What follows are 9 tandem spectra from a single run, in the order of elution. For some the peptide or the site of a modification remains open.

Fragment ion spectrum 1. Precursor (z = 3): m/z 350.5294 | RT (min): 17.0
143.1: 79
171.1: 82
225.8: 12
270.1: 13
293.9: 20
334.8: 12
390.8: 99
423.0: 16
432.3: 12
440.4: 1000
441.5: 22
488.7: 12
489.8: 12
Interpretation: AVVSAGDFKR, strong, 90%
Theoretical neutral mass: 1048.5665 Da
What each peak is: a2+ at 143.1; b2+ at 171.1; y7++ at 390.8; y8++ at 440.4

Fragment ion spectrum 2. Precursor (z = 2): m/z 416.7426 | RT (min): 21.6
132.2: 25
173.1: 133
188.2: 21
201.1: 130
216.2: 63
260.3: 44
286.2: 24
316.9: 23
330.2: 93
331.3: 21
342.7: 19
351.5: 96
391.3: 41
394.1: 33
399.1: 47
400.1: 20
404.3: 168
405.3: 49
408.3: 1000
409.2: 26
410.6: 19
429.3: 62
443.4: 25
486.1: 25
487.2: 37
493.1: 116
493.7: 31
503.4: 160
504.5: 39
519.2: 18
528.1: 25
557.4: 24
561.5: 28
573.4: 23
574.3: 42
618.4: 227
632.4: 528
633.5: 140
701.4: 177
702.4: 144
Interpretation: SIEVGSKL, very strong, 99%
Theoretical neutral mass: 831.4702 Da
What each peak is: y1+ at 132.2; a2+ at 173.1; b2+ at 201.1; y2+ at 260.3; b3+ at 330.2; b7++ at 351.5; y4+ at 404.3; y4+ isotope at 405.3; b4+ at 429.3; y5+ at 503.4; y5+ isotope at 504.5; b6+ at 573.4; y6+ at 632.4; y6+ isotope at 633.5; b7+ at 701.4

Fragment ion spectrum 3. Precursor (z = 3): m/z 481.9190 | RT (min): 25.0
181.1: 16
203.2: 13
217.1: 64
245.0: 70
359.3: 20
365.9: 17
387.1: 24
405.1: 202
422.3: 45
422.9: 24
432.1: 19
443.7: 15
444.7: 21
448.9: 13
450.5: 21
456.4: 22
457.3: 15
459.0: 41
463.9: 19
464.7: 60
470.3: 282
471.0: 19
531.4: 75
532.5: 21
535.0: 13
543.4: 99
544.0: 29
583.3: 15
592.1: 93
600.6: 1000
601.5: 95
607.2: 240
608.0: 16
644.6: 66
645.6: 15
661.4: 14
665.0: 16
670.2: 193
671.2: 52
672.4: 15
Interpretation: DENNQAKIGDIVK, very strong, 99%
Theoretical neutral mass: 1442.7365 Da
What each peak is: a2+ at 217.1; b2+ at 245.0; y7++ at 387.1; y8++ at 422.3; y5+ at 531.4; y5+ isotope at 532.5; b10++ or y10++ at 543.4; y11++ at 600.6; y6+ at 644.6; y6+ isotope at 645.6

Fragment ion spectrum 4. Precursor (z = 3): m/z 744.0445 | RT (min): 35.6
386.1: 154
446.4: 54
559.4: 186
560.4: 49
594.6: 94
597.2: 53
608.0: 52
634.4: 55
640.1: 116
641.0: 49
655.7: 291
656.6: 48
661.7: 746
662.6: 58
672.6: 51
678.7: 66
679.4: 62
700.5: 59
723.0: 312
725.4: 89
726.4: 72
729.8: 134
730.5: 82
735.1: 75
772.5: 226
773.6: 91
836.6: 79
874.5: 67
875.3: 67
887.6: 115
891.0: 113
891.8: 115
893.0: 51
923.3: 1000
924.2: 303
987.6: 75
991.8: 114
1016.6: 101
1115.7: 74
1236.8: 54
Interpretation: TFHPDM(+15.99)EIKVEDNVLTVAR, very strong, 98%
Theoretical neutral mass: 2229.1100 Da
What each peak is: b3+ at 386.1; y4+ at 446.4; y5+ at 559.4; y5+ isotope at 560.4; b10++ at 608.0; y17+++ at 661.7; b11++ at 672.6; b12++ at 729.8; y7+ at 772.5; y7+ isotope at 773.6; b14++ at 836.6; y8+ at 887.6; y16++ at 923.3; b8+ at 987.6; y17++ at 991.8; y9+ at 1016.6; y10+ at 1115.7

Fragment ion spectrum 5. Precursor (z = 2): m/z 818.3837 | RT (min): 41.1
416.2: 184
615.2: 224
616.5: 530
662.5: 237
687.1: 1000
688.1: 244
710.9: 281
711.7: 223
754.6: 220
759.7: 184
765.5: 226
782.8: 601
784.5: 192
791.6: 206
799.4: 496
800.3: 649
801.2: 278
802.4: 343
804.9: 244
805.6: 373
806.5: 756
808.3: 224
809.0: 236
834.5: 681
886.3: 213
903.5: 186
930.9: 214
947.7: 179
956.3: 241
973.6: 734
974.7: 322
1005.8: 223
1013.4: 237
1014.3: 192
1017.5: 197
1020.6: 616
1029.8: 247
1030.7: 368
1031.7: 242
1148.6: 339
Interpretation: ISDTAQWGDFVSGPR, strong, 85%
Theoretical neutral mass: 1634.7689 Da
What each peak is: y4+ at 416.2; b6+ at 616.5; y6+ at 662.5; b7-H2O+ at 784.5; b7+ at 802.4; y8+ at 834.5; y9+ at 1020.6; y10+ at 1148.6

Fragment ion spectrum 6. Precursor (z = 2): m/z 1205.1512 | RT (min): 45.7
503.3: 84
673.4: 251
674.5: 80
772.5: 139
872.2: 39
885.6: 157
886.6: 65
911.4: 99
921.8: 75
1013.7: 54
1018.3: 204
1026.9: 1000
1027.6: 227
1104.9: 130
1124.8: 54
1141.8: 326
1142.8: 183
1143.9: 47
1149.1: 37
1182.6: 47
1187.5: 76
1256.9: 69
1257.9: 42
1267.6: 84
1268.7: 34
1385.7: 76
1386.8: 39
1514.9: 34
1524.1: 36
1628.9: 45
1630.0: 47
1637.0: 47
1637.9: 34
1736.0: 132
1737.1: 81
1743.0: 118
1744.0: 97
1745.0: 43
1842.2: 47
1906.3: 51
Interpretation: ISGVPIVNNEEDQKLVGIITNR via the M+1 peak, strong, 95%
Theoretical neutral mass: 2407.3071 Da
What each peak is: y4+ at 503.3; y6+ at 673.4; y6+ isotope at 674.5; y7+ at 772.5; y15++ at 872.2; y8+ at 885.6; y8+ isotope at 886.6; y16++ at 921.8; y9+ at 1013.7; y18++ at 1026.9; y20++ at 1104.9; y10-NH3+ at 1124.8; y10+ at 1141.8; y10+ isotope at 1142.8; y11+ at 1256.9; y11+ isotope at 1257.9; b12+ at 1267.6; b12+ isotope at 1268.7; y12+ at 1385.7; y12+ isotope at 1386.8; y13+ at 1514.9; y14+ at 1628.9; y14+ isotope at 1630.0; b15+ at 1637.0; b15+ isotope at 1637.9; b16+ at 1736.0; b16+ isotope at 1737.1; y15+ at 1743.0; y15+ isotope at 1744.0; y16+ at 1842.2; b18+ at 1906.3

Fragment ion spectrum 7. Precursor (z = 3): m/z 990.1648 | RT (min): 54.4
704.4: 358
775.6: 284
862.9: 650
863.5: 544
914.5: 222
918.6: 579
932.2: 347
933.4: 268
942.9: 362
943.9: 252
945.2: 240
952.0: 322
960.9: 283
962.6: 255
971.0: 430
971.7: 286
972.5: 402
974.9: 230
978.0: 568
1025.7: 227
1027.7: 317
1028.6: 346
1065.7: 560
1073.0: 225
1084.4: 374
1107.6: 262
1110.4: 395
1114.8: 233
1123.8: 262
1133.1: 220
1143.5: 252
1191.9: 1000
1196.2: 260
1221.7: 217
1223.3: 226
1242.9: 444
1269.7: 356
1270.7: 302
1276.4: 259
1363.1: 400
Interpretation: N(+0.98)EADGVSGAIIGKALYTNQFTLSEALER, weak, 50%; else NEADGVSGAIIGKALYTNQFTLSEALER via the M+1 peak, very weak, 35%
What each peak is, assuming the first: y6+ at 704.4; y8+ at 918.6; y16++ at 942.9; y17++ at 971.0; y18++ at 1027.7; b11+ at 1028.6; y9+ at 1065.7; y19++ at 1084.4; b22++ at 1133.1; y22++ at 1191.9; y24++ at 1269.7; y26++ at 1363.1

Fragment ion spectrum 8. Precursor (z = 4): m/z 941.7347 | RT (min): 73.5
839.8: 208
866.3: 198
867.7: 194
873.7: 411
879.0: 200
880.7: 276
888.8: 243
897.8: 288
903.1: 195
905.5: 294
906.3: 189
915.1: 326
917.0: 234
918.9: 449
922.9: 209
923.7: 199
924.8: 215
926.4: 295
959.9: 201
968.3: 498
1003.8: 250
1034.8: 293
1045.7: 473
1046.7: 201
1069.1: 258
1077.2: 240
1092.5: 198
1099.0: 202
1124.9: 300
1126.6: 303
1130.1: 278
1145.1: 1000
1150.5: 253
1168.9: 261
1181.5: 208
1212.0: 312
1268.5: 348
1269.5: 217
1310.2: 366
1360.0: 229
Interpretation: LN(+0.98)GGAMRVPTPNVSLVDLVAELNQEVTAEEVNAALK via the M+1 peak, weak, 40%; else LN(+0.98)GGAMRVPTPN(+0.98)VSLVDLVAELNQEVTAEEVNAALK, very weak, 15%
What each peak is, assuming the first: y8+ at 873.7; b9-NH3+ at 880.7; b9+ at 897.8; y17++ at 915.1; b18++ at 918.9; b19++ at 968.3; b20++ at 1003.8; y10+ at 1045.7; y10+ isotope at 1046.7; b22++ at 1124.9; b25++ at 1310.2; b26++ at 1360.0

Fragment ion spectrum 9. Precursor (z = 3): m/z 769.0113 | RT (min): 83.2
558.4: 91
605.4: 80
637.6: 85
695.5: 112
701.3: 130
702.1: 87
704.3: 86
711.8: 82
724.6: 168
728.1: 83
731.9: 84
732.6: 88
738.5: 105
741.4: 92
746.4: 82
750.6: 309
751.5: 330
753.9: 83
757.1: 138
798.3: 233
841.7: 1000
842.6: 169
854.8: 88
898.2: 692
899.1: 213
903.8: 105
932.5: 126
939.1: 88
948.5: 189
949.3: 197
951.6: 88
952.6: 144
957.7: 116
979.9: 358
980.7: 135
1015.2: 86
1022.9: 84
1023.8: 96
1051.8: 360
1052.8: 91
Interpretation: SDGSYISFDEN(+0.98)AC(+57.02)VIIRDDK, moderate, 70%
What each peak is: b6-H2O+ at 605.4; y6-H2O+ at 741.4; y13++ at 798.3; y14++ at 841.7; y15++ at 898.2; y16++ at 979.9; y17++ at 1023.8; y18++ at 1051.8

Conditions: Material from Bacillus subtilis subsp. subtilis str. 168 was analysed. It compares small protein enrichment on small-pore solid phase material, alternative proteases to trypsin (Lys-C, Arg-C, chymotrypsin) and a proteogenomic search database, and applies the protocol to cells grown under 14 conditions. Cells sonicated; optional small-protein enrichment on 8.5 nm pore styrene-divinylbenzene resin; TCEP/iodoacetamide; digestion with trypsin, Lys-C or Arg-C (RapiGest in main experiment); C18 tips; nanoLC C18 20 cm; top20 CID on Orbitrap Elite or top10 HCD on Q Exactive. Sample conditions: strain: 168 trp+; material: cells (intracellular proteins); extract: Arg-C digest; method: LTQ Orbitrap Elite, CID. Proteolytic enzyme: trypsin. Fragmentation method: CID. Fragment m/z values are accurate only to about 0.5.